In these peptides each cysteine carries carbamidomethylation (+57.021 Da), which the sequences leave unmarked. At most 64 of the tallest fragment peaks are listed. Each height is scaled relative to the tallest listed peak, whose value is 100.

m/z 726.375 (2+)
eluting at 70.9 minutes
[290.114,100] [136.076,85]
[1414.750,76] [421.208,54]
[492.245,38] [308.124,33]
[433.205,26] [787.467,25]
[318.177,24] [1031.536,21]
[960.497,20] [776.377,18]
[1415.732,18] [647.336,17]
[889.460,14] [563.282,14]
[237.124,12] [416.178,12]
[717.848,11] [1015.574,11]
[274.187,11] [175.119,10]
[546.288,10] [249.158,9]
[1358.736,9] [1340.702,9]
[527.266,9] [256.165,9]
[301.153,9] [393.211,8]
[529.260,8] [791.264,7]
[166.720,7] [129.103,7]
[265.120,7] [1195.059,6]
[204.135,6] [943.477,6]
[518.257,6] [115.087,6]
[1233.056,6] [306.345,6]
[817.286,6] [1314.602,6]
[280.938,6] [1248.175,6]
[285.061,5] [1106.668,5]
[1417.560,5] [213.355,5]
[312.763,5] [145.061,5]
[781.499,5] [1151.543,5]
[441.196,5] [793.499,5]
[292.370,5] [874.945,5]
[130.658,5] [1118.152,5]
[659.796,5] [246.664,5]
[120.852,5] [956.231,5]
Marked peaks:
- 129.10: y1-H2O
- 136.08: Y immonium
- 145.06: b1
- 204.14: y2
- 256.17: int(LAA)
- 290.11: b2-H2O
- 301.15: y3-NH3
- 308.12: b2
- 318.18: y3
- 393.21: a3
- 416.18: y4-NH3
- 421.21: b3
- 433.21: y4
- 492.25: b4
- 529.26: y5-NH3
- 546.29: y5
- 563.28: b5
- 647.34: y6
- 776.38: y7
- 889.46: y8
- 943.48: y9-NH3
- 960.50: y9
- 1031.54: y10
Interpretation: [+43.0058]-TYLAALETLDNGK
Confidence: very strong, 99%
Backbone bonds with an ion: 11 of 12
Protein: Aldehyde dehydrogenase, mitochondrial (ALDH2, P05091)
Precursor neutral mass: 1450.735 Da
Stretches of unproven order: G12-K13

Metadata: In terms of species, the sample is from Homo sapiens. Recorded for this sample: clinical group: histologically normal; time: adult; material: esophagus; extract: basic reversed-phase peptide fractionation; method: basic reversed-phase fractionation, LTQ Orbitrap Velos; fraction: 23. The protease used was trypsin. MS/MS fragmentation: HCD.